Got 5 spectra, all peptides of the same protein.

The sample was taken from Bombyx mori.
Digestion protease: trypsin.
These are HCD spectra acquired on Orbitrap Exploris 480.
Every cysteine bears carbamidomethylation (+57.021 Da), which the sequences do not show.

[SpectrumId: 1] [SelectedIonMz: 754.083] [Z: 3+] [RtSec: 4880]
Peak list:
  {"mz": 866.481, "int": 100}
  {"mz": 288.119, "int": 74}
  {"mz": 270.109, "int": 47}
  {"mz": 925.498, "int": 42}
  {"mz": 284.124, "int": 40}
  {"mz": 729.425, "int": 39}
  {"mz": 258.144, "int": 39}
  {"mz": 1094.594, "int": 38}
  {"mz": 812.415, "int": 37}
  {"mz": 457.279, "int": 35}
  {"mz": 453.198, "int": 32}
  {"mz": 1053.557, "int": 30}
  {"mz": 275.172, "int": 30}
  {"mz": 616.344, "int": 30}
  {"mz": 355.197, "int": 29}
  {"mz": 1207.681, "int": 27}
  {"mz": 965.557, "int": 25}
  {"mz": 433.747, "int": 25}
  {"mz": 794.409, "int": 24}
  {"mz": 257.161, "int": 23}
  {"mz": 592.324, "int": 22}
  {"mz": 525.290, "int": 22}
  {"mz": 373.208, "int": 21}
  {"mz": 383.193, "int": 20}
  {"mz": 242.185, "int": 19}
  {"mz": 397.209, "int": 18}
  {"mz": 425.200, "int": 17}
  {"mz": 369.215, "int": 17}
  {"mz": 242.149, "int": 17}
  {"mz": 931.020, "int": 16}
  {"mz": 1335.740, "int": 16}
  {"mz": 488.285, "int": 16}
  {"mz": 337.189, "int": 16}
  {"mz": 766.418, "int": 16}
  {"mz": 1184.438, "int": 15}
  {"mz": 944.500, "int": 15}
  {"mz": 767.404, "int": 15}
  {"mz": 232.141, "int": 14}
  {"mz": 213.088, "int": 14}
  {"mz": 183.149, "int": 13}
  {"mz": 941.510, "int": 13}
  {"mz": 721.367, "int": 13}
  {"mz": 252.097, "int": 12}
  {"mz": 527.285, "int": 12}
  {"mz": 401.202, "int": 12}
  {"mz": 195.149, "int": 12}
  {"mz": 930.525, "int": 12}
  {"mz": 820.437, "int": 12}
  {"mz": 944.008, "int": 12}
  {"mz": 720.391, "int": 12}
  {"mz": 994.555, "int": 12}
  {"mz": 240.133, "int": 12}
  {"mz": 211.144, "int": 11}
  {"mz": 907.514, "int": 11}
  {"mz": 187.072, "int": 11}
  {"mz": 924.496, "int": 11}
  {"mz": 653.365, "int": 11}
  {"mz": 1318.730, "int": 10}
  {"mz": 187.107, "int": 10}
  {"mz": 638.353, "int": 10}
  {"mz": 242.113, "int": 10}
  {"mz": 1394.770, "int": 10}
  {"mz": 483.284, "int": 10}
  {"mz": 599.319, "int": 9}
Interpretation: EGTIKPDAIQIEVHLQNVQK (prob. 99%)
Peak assignments:
187.07  b(2)
213.09  PD internal
242.15  IQ internal
242.19  IK internal
257.16  y(2)-H2O
258.14  y(2)-NH3
270.11  b(3)-H2O
275.17  y(2)
284.12  PDA internal
288.12  b(3)
373.21  a(4)
383.19  b(4)-H2O
397.21  PDAI internal
401.20  b(4)
433.75  y(7)^2+
483.28  y(8)^2+
488.29  y(4)
527.29  b(10)^2+
599.32  y(5)-NH3
616.34  y(5)
638.35  PDAIQI internal
729.43  y(6)
766.42  b(14)^2+
794.41  b(8)-H2O
812.42  b(8)
866.48  y(7)
925.50  b(9)
930.53  y(16)^2+
931.02  y(16)^2+ M+1
944.01  b(17)^2+
965.56  y(8)
1053.56  b(10)
1094.59  y(9)
1207.68  y(10)
1318.73  y(11)-NH3
1335.74  y(11)
1394.77  b(13)

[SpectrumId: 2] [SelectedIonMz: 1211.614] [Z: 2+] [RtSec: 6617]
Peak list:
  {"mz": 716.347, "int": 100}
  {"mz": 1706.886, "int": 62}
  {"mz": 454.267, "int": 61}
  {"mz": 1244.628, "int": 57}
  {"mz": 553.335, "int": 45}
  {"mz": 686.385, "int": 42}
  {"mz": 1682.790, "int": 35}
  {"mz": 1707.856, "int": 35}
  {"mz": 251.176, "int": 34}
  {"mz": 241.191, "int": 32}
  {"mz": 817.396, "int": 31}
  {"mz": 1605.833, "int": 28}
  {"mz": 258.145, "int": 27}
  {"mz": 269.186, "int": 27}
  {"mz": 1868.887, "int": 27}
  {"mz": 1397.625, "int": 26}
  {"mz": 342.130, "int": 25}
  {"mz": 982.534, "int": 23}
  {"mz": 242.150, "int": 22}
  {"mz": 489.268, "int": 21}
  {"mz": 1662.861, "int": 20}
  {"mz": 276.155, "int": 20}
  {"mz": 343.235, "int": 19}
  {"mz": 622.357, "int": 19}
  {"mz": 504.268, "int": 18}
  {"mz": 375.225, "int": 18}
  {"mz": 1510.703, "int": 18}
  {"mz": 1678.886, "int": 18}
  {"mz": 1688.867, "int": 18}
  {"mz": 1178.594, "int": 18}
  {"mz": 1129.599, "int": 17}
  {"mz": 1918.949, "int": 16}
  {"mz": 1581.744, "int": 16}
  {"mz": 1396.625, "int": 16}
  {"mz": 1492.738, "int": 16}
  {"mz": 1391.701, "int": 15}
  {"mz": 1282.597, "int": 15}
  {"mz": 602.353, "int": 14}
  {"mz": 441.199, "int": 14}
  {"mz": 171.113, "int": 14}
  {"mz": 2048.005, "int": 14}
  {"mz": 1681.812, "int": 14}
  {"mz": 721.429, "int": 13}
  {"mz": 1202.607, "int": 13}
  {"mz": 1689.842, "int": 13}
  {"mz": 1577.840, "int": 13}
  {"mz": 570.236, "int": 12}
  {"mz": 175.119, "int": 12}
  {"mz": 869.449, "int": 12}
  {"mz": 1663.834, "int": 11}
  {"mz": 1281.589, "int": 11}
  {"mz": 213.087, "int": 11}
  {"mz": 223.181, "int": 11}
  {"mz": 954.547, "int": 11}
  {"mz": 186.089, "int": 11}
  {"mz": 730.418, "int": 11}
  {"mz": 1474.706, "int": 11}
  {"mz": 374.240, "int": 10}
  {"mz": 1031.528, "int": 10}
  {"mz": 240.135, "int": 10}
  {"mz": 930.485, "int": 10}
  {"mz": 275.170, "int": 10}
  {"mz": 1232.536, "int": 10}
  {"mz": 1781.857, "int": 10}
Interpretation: RLEENINIFDFTLTPDEVEK (prob. 99%)
Peak assignments:
213.09  PD internal
258.15  y(2)-H2O
276.16  y(2)
342.13  PDE internal
375.23  y(3)
441.20  PDEV internal
504.27  y(4)
716.35  y(6)
817.40  y(7)
869.45  b(7)
930.49  y(8)
982.53  b(8)
1031.53  y(9)
1129.60  b(9)
1178.59  y(10)
1202.61  precursor-H2O^2+
1244.63  b(10)
1391.70  b(11)
1492.74  b(12)
1577.84  a(13)
1605.83  b(13)
1678.89  a(14)
1688.87  b(14)-H2O
1689.84  b(14)-NH3
1706.89  b(14)
1918.95  b(16)
2048.01  b(17)

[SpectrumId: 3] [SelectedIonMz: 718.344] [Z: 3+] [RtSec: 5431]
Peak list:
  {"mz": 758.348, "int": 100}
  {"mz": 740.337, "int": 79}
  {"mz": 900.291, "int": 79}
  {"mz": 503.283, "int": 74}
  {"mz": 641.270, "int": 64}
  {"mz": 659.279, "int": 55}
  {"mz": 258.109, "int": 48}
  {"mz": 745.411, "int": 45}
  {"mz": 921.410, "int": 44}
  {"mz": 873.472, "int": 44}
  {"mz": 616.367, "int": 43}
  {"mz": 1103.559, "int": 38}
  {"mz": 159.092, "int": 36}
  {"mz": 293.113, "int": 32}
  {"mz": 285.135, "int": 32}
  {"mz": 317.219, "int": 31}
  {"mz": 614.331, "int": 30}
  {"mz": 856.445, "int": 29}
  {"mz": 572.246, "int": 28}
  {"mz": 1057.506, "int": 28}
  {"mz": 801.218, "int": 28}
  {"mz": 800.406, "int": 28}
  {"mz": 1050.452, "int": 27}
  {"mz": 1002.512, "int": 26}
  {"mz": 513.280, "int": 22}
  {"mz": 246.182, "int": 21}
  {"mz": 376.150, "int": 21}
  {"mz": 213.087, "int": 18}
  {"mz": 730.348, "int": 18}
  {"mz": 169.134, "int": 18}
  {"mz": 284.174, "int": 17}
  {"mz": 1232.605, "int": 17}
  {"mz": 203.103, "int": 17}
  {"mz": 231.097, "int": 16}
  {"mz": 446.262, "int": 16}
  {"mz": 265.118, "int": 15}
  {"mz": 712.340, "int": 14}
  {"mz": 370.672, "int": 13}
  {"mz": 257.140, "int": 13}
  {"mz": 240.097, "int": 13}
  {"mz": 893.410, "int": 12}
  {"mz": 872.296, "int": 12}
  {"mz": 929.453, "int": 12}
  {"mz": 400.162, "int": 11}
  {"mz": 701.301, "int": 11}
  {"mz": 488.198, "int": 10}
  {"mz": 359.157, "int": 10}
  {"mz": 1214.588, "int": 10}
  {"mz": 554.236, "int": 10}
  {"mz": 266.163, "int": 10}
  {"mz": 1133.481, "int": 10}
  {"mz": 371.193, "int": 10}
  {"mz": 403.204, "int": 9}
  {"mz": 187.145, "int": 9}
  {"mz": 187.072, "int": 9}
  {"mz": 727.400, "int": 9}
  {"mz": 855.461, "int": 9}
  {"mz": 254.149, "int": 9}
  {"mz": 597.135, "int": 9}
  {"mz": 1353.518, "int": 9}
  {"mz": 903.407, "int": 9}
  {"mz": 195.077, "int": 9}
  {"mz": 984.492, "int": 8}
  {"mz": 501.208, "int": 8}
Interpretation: HFDTASVYETEQEIGEAVK (prob. 90%)
Peak assignments:
187.07  GE internal
203.10  ET-CO internal
213.09  ET-H2O internal
231.10  ET internal
240.10  EQ-H2O internal
246.18  y(2)
257.14  a(2)
258.11  EQ internal
265.12  YE-CO internal
285.14  b(2)
293.11  YE internal
317.22  y(3)
359.16  TEQ internal
370.67  b(7)-H2O^2+
371.19  QEI internal
400.16  b(3)
446.26  y(4)
488.20  ETEQ internal
501.21  b(4)
503.28  y(5)
554.24  b(5)-H2O
572.25  b(5)
616.37  y(6)
641.27  b(6)-H2O
659.28  b(6)
712.34  precursor-H2O^3+
727.40  y(7)-H2O
730.35  a(7)
740.34  b(7)-H2O
745.41  y(7)
758.35  b(7)
855.46  y(8)-H2O
856.45  y(8)-NH3
873.47  y(8)
893.41  a(8)
903.41  b(8)-H2O
921.41  b(8)
984.49  y(9)-H2O
1002.51  y(9)
1050.45  b(9)
1103.56  y(10)
1133.48  b(10)-H2O
1214.59  y(11)-H2O
1232.61  y(11)

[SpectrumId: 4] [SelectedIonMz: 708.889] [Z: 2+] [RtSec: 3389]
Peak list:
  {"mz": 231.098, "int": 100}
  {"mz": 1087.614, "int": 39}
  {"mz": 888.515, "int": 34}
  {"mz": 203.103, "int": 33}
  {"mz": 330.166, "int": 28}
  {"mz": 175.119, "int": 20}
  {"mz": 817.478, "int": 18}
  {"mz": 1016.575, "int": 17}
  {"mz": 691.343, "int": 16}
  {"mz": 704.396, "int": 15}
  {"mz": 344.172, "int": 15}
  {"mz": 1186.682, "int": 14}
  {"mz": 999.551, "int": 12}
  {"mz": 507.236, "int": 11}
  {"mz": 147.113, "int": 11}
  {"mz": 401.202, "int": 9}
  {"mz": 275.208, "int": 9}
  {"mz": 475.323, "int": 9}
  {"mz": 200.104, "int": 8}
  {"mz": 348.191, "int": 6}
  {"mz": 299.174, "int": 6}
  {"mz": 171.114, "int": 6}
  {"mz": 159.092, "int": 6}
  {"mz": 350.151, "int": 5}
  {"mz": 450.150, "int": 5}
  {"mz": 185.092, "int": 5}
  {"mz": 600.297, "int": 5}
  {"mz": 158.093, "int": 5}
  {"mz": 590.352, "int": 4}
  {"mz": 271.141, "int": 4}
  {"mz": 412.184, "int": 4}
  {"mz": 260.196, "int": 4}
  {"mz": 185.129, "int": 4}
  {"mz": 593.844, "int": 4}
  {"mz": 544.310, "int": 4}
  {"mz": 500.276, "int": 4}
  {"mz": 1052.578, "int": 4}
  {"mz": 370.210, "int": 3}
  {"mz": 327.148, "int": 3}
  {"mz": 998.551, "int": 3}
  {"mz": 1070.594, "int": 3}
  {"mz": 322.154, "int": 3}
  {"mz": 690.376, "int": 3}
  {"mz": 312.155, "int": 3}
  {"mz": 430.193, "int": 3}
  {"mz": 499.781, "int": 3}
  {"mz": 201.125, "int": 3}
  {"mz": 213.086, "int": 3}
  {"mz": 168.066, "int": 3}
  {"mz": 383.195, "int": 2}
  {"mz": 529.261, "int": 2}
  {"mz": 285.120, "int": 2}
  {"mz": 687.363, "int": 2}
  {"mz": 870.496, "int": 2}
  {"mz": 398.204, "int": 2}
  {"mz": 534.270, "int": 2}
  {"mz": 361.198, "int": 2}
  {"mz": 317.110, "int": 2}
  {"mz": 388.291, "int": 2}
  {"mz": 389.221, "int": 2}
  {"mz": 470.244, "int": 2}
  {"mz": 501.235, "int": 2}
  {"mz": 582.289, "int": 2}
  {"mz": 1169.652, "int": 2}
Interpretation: TEVAQAINDSLKK (prob. 99%)
Peak assignments:
147.11  y(1)
171.11  VA internal
185.13  AI internal
200.10  AQ internal
201.13  SL internal
203.10  a(2)
213.09  b(2)-H2O
231.10  b(2)
271.14  AQA internal
275.21  y(2)
299.17  VAQ internal
312.16  b(3)-H2O
317.11  NDS internal
330.17  b(3)
370.21  VAQA internal
383.20  b(4)-H2O
388.29  y(3)
401.20  b(4)
430.19  INDS internal
475.32  y(4)
499.78  y(9)-H2O^2+
500.28  y(9)-NH3^2+
529.26  b(5)
544.31  y(10)^2+
582.29  b(6)-H2O
590.35  y(5)
593.84  y(11)^2+
600.30  b(6)
687.36  y(6)-NH3
704.40  y(6)
817.48  y(7)
870.50  y(8)-H2O
888.52  y(8)
999.55  y(9)-NH3
1016.58  y(9)
1070.59  y(10)-NH3
1087.61  y(10)
1169.65  y(11)-NH3
1186.68  y(11)

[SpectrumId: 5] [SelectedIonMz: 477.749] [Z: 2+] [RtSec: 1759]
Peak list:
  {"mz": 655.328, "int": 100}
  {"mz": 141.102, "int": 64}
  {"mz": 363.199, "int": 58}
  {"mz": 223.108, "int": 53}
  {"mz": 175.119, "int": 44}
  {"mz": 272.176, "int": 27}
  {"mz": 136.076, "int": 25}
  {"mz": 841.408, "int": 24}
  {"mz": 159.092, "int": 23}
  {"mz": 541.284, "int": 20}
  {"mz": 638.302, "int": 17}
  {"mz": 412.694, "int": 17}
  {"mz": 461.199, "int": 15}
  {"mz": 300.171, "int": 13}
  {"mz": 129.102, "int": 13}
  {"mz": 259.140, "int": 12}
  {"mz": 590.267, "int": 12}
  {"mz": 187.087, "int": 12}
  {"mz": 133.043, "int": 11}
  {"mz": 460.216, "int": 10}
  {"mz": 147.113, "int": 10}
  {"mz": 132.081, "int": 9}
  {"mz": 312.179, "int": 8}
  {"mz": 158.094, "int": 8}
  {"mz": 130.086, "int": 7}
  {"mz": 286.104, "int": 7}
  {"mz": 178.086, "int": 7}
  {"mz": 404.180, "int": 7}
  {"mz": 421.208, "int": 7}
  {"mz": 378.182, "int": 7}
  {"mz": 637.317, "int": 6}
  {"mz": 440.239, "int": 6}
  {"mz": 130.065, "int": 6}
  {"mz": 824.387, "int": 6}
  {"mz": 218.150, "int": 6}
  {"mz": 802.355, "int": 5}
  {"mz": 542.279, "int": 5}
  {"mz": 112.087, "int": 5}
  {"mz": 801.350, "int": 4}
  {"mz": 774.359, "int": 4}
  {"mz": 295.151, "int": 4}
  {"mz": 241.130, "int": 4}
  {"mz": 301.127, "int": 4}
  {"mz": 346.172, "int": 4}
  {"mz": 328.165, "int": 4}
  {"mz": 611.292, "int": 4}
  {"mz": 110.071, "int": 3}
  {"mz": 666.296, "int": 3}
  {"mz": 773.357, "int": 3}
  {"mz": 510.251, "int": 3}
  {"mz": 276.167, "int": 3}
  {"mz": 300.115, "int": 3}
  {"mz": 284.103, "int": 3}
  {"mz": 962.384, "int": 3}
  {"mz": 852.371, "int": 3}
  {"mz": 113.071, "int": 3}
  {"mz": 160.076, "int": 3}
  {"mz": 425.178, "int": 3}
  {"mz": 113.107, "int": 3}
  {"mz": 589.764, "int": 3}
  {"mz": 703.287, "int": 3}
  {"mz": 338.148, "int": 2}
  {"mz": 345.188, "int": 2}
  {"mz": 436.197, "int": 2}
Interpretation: LWNTQHR (prob. 99%)
Peak assignments:
110.07  immonium H
112.09  immonium R-NH3
158.09  y(1)-NH3
159.09  immonium W
175.12  y(1)
272.18  a(2)
295.15  y(2)-NH3
300.17  b(2)
312.18  y(2)
328.17  y(5)^2+
412.69  y(6)-NH3^2+
421.21  y(6)^2+
440.24  y(3)
541.28  y(4)
637.32  y(5)-H2O
638.30  y(5)-NH3
655.33  y(5)
824.39  y(6)-NH3
841.41  y(6)

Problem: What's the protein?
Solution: 3DE-3beta-reductase (101735876, A0A1B2G267).

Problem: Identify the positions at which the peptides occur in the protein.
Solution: HFDTASVYETEQEIGEAVK (72-90), LWNTQHR (109-115), TEVAQAINDSLKK (117-129), EGTIKPDAIQIEVHLQNVQK (192-211), RLEENINIFDFTLTPDEVEK (286-305).

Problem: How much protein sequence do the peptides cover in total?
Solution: Together they cover 79 out of 343 residues (23%).